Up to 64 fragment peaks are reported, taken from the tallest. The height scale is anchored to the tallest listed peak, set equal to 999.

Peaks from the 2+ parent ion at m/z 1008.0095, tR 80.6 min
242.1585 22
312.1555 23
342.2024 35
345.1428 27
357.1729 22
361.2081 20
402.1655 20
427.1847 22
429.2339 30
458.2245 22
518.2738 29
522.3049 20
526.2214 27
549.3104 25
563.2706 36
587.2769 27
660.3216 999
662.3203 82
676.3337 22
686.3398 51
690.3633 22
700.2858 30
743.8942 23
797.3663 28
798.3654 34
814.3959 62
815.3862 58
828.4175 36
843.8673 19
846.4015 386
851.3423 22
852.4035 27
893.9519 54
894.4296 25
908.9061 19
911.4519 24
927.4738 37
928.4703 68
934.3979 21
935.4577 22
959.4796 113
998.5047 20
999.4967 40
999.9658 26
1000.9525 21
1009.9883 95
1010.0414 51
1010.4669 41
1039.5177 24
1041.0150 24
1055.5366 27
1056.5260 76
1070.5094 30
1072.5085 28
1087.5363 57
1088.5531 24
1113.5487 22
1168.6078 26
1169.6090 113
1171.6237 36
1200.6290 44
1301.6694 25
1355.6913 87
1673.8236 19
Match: VELSEQQ[Deamidated]LQLWPSDVDK
How sure: 90%
Runners-up: VELSEQ[Deamidated]QLQLWPSDVDK, 5%
The peaks do not settle the modification site.
Mods: deamidation on Q7
Monoisotopic mass: 2013.9895 Da
Precursor mass error: +7.4 ppm
Share of listed intensity explained: 67%
Cleavages seen: 11 of 16
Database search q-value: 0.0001
Taxon: Homo sapiens
Order taken from the database: V1-E2, E5-Q6, S13-D14, V15-K17
Fragment matches (top candidate): 342.2024 b3 | 345.1428 int(SEQ) | 361.2081 y3 | 429.2339 b4 | 458.2245 y4-18 | 563.2706 y5 | 660.3216 y6 | 686.3398 b6 | 797.3663 b7-18 | 798.3654 b7-17 | 815.3862 b7 | 846.4015 y7 | 893.9519 y15^2+ | 911.4519 b8-17 | 928.4703 b8 | 959.4796 y8 | 999.4967 prec-17^2+ | 1056.5260 b9 | 1070.5094 y9-17 | 1087.5363 y9 | 1169.6090 b10 | 1200.6290 y10 | 1355.6913 b11 | 1673.8236 y14

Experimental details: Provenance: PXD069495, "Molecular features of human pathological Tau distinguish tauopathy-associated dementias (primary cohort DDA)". The sample under study is from Homo sapiens. Sample details: material: cerebral cortex; clinical group: chronic traumatic encephalopathy; extract: sarkosyl-insoluble fraction. The proteins were cleaved with trypsin. Mass spectrometer used: timsTOF Pro.